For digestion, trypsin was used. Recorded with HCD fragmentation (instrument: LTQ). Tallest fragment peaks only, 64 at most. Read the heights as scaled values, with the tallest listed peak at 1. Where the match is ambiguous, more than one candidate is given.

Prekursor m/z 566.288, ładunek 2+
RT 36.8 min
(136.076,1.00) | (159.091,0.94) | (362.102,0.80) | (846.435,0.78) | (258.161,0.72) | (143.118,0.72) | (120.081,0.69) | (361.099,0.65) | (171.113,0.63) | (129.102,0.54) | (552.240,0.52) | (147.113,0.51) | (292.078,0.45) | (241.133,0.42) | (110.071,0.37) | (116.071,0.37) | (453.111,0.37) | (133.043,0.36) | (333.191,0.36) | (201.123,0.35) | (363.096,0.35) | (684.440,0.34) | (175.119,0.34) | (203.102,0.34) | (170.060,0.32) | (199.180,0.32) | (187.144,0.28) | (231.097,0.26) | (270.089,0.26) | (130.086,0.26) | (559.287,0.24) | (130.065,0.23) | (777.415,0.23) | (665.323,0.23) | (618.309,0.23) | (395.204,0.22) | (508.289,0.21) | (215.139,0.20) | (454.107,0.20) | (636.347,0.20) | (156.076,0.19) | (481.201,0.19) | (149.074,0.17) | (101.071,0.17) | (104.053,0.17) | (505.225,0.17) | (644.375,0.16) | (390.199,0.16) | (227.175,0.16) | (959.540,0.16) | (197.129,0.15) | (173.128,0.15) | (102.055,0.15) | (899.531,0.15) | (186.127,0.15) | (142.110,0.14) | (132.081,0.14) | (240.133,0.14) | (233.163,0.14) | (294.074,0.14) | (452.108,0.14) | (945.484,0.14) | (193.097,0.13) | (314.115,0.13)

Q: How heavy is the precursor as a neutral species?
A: 1130.561 Da, from (m/z − 1.00728) × 2.

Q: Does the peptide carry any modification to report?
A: No, nothing to report.

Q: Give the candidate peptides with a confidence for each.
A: WVDILDNEK
Confidence: very strong
Other possibilities: nothing close

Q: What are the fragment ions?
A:
  147.11 y1
  390.20 y3
  505.23 y4
  618.31 y5
  945.48 y8
  129.10 y1-H2O
  130.09 y1-NH3
  258.16 a2
  102.06 immonium E
  159.09 immonium W

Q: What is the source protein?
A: Phospholipase D alpha 2 (PLDALPHA2, Q9SSQ9), residues 125 to 133; the same sequence is also encoded elsewhere (other genes: 2).